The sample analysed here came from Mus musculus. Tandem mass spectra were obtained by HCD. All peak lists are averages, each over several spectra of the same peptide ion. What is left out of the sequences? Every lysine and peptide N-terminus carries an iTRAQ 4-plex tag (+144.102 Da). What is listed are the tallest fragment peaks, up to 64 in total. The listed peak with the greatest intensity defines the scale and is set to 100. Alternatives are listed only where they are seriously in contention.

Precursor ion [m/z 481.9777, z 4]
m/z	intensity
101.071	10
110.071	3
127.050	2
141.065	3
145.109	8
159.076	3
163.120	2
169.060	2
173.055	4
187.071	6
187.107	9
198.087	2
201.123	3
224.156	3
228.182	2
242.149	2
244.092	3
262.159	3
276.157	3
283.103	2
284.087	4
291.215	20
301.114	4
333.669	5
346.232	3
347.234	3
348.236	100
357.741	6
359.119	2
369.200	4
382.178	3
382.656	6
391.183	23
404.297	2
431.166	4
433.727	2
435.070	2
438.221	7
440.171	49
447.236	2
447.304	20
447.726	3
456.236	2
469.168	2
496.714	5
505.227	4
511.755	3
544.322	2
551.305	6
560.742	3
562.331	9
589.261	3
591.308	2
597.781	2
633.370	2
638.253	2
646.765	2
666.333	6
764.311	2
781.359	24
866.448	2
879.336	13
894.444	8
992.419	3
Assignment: SHS(ph)LDDLQGDADVGK (95%)
Modifications: phosphorylation on S3
Calculated mass: 1923.8819 Da
Source protein: SAM and SH3 domain-containing protein 1 (Sash1, P59808)
Position in protein: 829-843
Order not fixed by the main ion series: S1-H2, S3-D5, G9-D10
Peak labels: 101.07 immonium Q, 110.07 immonium H, 145.11 tag ion, 159.08 int DA-CO, 173.06 int GD, 187.07 int DA, 224.16 y_3^2+, 242.15 int LQ, 244.09 int GDA, 276.16 b_4-H3PO4^2+, 291.22 y_1, 301.11 int QGD, 333.67 b_5-H3PO4^2+, 348.24 y_2, 359.12 int GDAD, 369.20 b_2, 382.66 b_5^2+, 391.18 b_6-H3PO4^2+, 431.17 b_6-H2O^2+, 438.22 b_3-H3PO4, 440.17 b_6^2+, 447.30 y_3, 447.73 b_7-H3PO4^2+, 496.71 b_7^2+, 511.76 b_8-H3PO4^2+, 544.32 y_4-H2O, 551.31 b_4-H3PO4, 560.74 b_8^2+, 562.33 y_4, 597.78 b_10-H3PO4^2+, 633.37 y_5, 638.25 b_10-NH3^2+, 646.77 b_10^2+, 666.33 b_5-H3PO4, 764.31 b_5, 781.36 b_6-H3PO4, 879.34 b_6, 894.44 b_7-H3PO4, 992.42 b_7